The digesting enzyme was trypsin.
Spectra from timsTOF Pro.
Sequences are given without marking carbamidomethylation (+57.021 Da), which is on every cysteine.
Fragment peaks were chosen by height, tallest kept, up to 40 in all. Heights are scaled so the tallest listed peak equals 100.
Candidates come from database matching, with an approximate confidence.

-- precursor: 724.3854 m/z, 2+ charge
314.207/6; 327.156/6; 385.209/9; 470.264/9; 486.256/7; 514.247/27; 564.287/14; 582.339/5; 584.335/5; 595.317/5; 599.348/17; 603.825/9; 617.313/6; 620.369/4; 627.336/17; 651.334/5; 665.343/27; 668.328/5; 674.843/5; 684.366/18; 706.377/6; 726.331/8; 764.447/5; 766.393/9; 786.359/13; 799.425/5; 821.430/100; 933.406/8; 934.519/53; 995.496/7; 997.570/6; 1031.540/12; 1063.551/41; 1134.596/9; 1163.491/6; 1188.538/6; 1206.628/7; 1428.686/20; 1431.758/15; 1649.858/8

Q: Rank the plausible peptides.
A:
1) LEAAEIGVTQFNR (99%)

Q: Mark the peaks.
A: 564.287 [y4] | 665.343 [y5] | 821.430 [y7] | 934.519 [y8] | 1063.551 [y9] | 1134.596 [y10] | 385.209 [b4] | 514.247 [b5] | 627.336 [b6] | 684.366 [b7] | 995.496 [b10-NH3] | 486.256 [a5]

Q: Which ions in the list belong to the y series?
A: y4, y5, y7, y8, y9 and y10.

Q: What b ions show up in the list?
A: b4, b5, b6 and b7.